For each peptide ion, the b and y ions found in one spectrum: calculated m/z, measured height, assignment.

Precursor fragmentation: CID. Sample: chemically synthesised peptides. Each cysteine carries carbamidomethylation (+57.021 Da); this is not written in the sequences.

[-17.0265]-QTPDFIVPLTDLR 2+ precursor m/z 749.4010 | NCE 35
```
288.203 / 10 [y2]
403.230 / 20 [y3]
425.167 / 30 [b4]
504.278 / 20 [y4]
572.235 / 180 [b5]
643.361 / 110 [y11^2]
685.319 / 480 [b6]
714.414 / 999 [y6]
784.388 / 619 [b7]
813.483 / 430 [y7]
926.567 / 100 [y8]
994.524 / 10 [b9]
1095.572 / 20 [b10]
```

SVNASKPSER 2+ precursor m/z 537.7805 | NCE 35
```
175.119 / 140 [y1]
187.108 / 80 [b2]
301.151 / 260 [b3]
308.674 / 80 [y5^2]
352.190 / 100 [y6^2]
372.188 / 310 [b4]
387.709 / 20 [y7^2]
391.194 / 80 [y3]
444.730 / 999 [y8^2]
450.725 / 20 [b9^2]
459.220 / 350 [b5]
488.246 / 889 [y4]
587.315 / 40 [b6]
616.341 / 280 [y5]
703.373 / 509 [y6]
774.410 / 210 [y7]
888.453 / 110 [y8]
900.442 / 160 [b9]
```

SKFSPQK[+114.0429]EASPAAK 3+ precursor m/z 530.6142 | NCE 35
```
216.134 / 110 [b2]
218.150 / 20 [y2]
363.203 / 80 [b3]
386.240 / 120 [y4]
450.235 / 370 [b4]
458.248 / 290 [y8^2]
459.246 / 220 [b7^2]
473.272 / 190 [y5]
522.278 / 20 [y9^2]
523.767 / 70 [b8^2]
544.309 / 300 [y6]
547.287 / 10 [b5]
559.285 / 70 [b9^2]
570.804 / 999 [y10^2]
602.801 / 50 [b10^2]
614.320 / 240 [y11^2]
673.352 / 280 [y7]
675.346 / 120 [b6]
686.846 / 30 [b12^2]
687.854 / 569 [y12^2]
722.365 / 60 [b13^2]
751.902 / 10 [y13^2]
915.489 / 40 [y8]
917.484 / 10 [b7]
```

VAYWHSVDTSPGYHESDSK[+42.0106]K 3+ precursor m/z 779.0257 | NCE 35
```
260.142 / 10 [y4^2]
303.658 / 10 [y5^2]
317.218 / 60 [y2]
334.176 / 80 [b3]
372.677 / 30 [b6^2]
404.250 / 200 [y3]
436.709 / 80 [y7^2]
518.241 / 70 [y8^2]
519.277 / 50 [y4]
520.255 / 120 [b4]
530.248 / 20 [b9^2]
546.751 / 40 [y9^2]
595.278 / 779 [y10^2]
606.309 / 350 [y5]
622.291 / 50 [b11^2]
638.794 / 130 [y11^2]
650.801 / 60 [b12^2]
657.314 / 270 [b5]
689.318 / 480 [y12^2]
732.333 / 50 [b13^2]
735.352 / 360 [y6]
744.346 / 160 [b6]
746.831 / 440 [y13^2]
796.365 / 180 [y14^2]
800.863 / 80 [b14^2]
839.881 / 490 [y15^2]
843.415 / 90 [b7]
865.384 / 140 [b15^2]
872.411 / 200 [y7]
908.411 / 999 [y16^2]
908.900 / 100 [b16^2]
958.442 / 290 [b8]
966.413 / 340 [b17^2]
1001.451 / 350 [y17^2]
1009.929 / 50 [b18^2]
1035.474 / 70 [y8]
1059.489 / 60 [b9]
1082.982 / 130 [y18^2]
1092.496 / 90 [y9]
1094.982 / 90 [b19^2]
1118.501 / 20 [y19^2]
1146.521 / 130 [b10]
1189.548 / 220 [y10]
1243.574 / 20 [b11]
1276.580 / 50 [y11]
1300.596 / 40 [b12]
1377.628 / 20 [y12]
1463.659 / 60 [b13]
1492.655 / 10 [y13]
```

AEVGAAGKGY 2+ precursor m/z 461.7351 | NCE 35
```
182.081 / 90 [y1]
201.087 / 639 [b2]
239.103 / 140 [y2]
300.155 / 350 [b3]
357.177 / 100 [b4]
361.695 / 539 [y8^2]
367.198 / 50 [y3]
424.219 / 549 [y4]
426.217 / 30 [y9^2]
428.214 / 290 [b5]
495.256 / 460 [y5]
499.251 / 330 [b6]
556.273 / 30 [b7]
566.293 / 200 [y6]
623.315 / 999 [y7]
684.367 / 170 [b8]
722.383 / 889 [y8]
741.389 / 140 [b9]
```

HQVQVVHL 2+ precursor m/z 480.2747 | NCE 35
```
266.125 / 190 [b2]
269.161 / 320 [y2]
346.198 / 20 [b6^2]
347.716 / 20 [y6^2]
365.193 / 60 [b3]
368.229 / 80 [y3]
411.745 / 30 [y7^2]
414.727 / 999 [b7^2]
467.298 / 60 [y4]
493.252 / 30 [b4]
592.320 / 120 [b5]
595.356 / 80 [y5]
691.389 / 589 [b6]
694.425 / 400 [y6]
822.483 / 170 [y7]
828.448 / 40 [b7]
```

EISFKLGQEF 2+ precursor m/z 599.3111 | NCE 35
```
243.134 / 200 [b2]
295.129 / 240 [y2]
330.166 / 30 [b3]
388.221 / 20 [b7^2]
423.187 / 120 [y3]
434.732 / 50 [y7^2]
477.234 / 50 [b4]
478.248 / 559 [y8^2]
480.209 / 320 [y4]
516.772 / 250 [b9^2]
534.790 / 30 [y9^2]
605.329 / 50 [b5]
718.413 / 80 [b6]
721.388 / 939 [y6]
775.435 / 50 [b7]
868.456 / 320 [y7]
903.493 / 120 [b8]
955.488 / 999 [y8]
1032.536 / 70 [b9]
```

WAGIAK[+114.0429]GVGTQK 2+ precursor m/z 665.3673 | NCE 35
```
258.124 / 170 [b2]
275.171 / 30 [y2]
315.145 / 260 [b3]
371.206 / 20 [b6^2]
376.219 / 120 [y3]
399.716 / 40 [b7^2]
416.238 / 40 [y7^2]
428.229 / 140 [b4]
433.241 / 480 [y4]
449.251 / 10 [b8^2]
451.756 / 140 [y8^2]
499.266 / 110 [b5]
508.298 / 60 [y9^2]
528.285 / 120 [b10^2]
532.309 / 80 [y5]
536.809 / 779 [y10^2]
572.328 / 220 [y11^2]
589.330 / 879 [y6]
592.315 / 30 [b11^2]
741.404 / 440 [b6]
798.426 / 60 [b7]
831.468 / 460 [y7]
897.494 / 360 [b8]
902.505 / 999 [y8]
954.516 / 130 [b9]
1015.589 / 100 [y9]
1055.563 / 70 [b10]
1072.611 / 350 [y10]
1143.648 / 30 [y11]
1183.622 / 100 [b11]
```

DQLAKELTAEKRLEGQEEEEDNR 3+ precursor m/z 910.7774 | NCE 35
```
289.162 / 260 [y2]
357.177 / 110 [b3]
404.189 / 30 [y3]
428.214 / 50 [b4]
533.231 / 50 [y4]
553.223 / 10 [y9^2]
556.309 / 20 [b5]
614.333 / 20 [b11^2]
662.274 / 50 [y5]
674.287 / 20 [y11^2]
685.352 / 80 [b6]
692.383 / 40 [b12^2]
748.925 / 20 [b13^2]
752.337 / 100 [y12^2]
791.317 / 100 [y6]
798.436 / 70 [b7]
813.446 / 170 [b14^2]
816.385 / 400 [y13^2]
841.957 / 30 [b15^2]
880.906 / 130 [y14^2]
899.483 / 100 [b8]
916.424 / 10 [y15^2]
920.359 / 20 [y7]
966.948 / 280 [y16^2]
970.520 / 60 [b9]
1023.490 / 519 [y17^2]
1035.029 / 30 [b18^2]
1048.418 / 20 [y8]
1088.012 / 709 [y18^2]
1099.563 / 160 [b10]
1105.439 / 200 [y9]
1152.059 / 549 [y19^2]
1164.072 / 120 [b20^2]
1187.578 / 509 [y20^2]
1221.585 / 999 [b21^2]
1227.658 / 20 [b11]
1234.482 / 30 [y10]
1244.120 / 210 [y21^2]
1278.607 / 40 [b22^2]
1347.566 / 50 [y11]
```

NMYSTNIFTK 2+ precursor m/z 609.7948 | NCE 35
```
246.091 / 220 [b2]
248.160 / 40 [y2]
311.682 / 10 [y5^2]
395.229 / 100 [y3]
405.721 / 10 [y7^2]
409.154 / 290 [b3]
487.253 / 30 [y8^2]
496.186 / 100 [b4]
508.313 / 60 [y4]
552.773 / 90 [y9^2]
597.234 / 20 [b5]
622.356 / 60 [y5]
711.277 / 20 [b6]
723.404 / 120 [y6]
810.436 / 569 [y7]
824.361 / 60 [b7]
971.429 / 30 [b8]
973.499 / 999 [y8]
1072.477 / 50 [b9]
```

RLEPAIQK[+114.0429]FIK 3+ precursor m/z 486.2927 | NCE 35
```
147.113 / 70 [y1]
248.648 / 20 [b4^2]
260.197 / 70 [y2]
270.192 / 30 [b2]
284.166 / 40 [b5^2]
325.205 / 30 [y4^2]
340.708 / 90 [b6^2]
389.235 / 120 [y5^2]
399.235 / 370 [b3]
404.737 / 50 [b7^2]
407.265 / 200 [y3]
445.777 / 340 [y6^2]
496.288 / 60 [b4]
525.806 / 80 [b8^2]
529.821 / 120 [y8^2]
567.325 / 999 [b5]
599.341 / 40 [b9^2]
649.403 / 390 [y4]
650.885 / 130 [y10^2]
655.883 / 200 [b10^2]
680.409 / 500 [b6]
777.462 / 420 [y5]
808.468 / 150 [b7]
890.546 / 60 [y6]
```

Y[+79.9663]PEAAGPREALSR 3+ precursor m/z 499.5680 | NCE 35
```
262.151 / 10 [y2]
341.090 / 509 [b2]
375.235 / 20 [y3]
414.738 / 110 [y7^2]
443.249 / 450 [y8^2]
446.272 / 20 [y4]
461.695 / 60 [b8^2]
470.132 / 60 [b3]
478.767 / 619 [y9^2]
514.286 / 819 [y10^2]
526.216 / 20 [b9^2]
541.169 / 100 [b4]
561.734 / 20 [b10^2]
575.315 / 20 [y5]
578.807 / 999 [y11^2]
612.207 / 90 [b5]
618.276 / 10 [b11^2]
627.333 / 310 [y12^2]
669.228 / 20 [b6]
```

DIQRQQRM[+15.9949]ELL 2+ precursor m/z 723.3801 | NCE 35
```
245.186 / 21 [y2]
463.252 / 213 [b7^2]
513.278 / 106 [b4]
521.264 / 42 [y4]
536.769 / 64 [b8^2]
601.291 / 510 [b9^2]
609.325 / 106 [y9^2]
641.337 / 85 [b5]
657.833 / 191 [b10^2]
665.867 / 999 [y10^2]
677.365 / 85 [y5]
769.395 / 85 [b6]
805.424 / 21 [y6]
925.496 / 42 [b7]
933.482 / 64 [y7]
```

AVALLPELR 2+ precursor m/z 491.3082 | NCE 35
```
171.113 / 80 [b2]
175.119 / 20 [y1]
242.150 / 120 [b3]
288.203 / 30 [y2]
355.234 / 190 [b4]
370.737 / 20 [y6^2]
406.255 / 130 [y7^2]
417.246 / 20 [y3]
455.790 / 30 [y8^2]
468.318 / 829 [b5]
514.298 / 999 [y4]
627.382 / 400 [y5]
740.466 / 140 [y6]
807.497 / 20 [b8]
811.504 / 360 [y7]
```